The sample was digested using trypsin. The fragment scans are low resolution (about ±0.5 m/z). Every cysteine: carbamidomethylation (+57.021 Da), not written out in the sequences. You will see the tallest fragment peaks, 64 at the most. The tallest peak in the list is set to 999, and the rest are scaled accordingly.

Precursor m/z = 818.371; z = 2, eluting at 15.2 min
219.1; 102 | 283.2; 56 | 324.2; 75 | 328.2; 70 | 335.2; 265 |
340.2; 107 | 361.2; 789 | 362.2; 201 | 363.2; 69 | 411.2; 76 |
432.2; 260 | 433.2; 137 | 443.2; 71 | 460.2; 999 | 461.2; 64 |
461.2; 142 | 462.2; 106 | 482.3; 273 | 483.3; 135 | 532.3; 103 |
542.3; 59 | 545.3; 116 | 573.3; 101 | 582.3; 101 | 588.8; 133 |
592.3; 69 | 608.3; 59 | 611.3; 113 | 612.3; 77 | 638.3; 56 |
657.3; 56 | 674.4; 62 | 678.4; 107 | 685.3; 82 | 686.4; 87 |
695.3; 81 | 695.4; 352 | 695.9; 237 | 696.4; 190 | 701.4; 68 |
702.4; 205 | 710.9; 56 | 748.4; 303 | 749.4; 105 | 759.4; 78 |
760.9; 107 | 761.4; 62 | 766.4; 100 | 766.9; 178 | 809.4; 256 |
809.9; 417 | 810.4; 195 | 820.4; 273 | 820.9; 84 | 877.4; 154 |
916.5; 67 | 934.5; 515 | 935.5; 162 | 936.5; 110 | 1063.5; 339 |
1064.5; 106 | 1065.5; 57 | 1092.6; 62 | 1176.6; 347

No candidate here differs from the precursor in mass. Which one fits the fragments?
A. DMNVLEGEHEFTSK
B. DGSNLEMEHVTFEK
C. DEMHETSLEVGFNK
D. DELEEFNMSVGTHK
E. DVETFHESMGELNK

The answer is A, DMNVLEGEHEFTSK. Match counts for b and y ions: 19 for A, 1 for B, 2 for C, 4 for D and 3 for E.

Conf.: 99%
Assignments: 460.2 (b4) | 361.2 (b3) | 934.5 (y8) | 695.4 (y12 2+) | 1176.6 (y10) | 1063.5 (y9) | 748.4 (y6) | 482.3 (y4) | 335.2 (y3) | 432.2 (a4) | 809.4 (parent-H2O 2+) | 702.4 (b6) | 362.2 (b3 M+1) | 935.5 (y8 M+1) | 877.4 (y7) | 588.8 (y10 2+) | 545.3 (a5) | 611.3 (y5) | 760.9 (y13 2+) | 1064.5 (y9 M+1) | 749.4 (y6 M+1) | 532.3 (y9 2+) | 219.1 (a2) | 573.3 (b5) | 685.3 (b6-NH3) | 759.4 (b7) | 443.2 (b4-NH3) | 916.5 (y8-H2O) | 461.2 (b4 M+1) | 674.4 (a6) | 638.3 (y11 2+)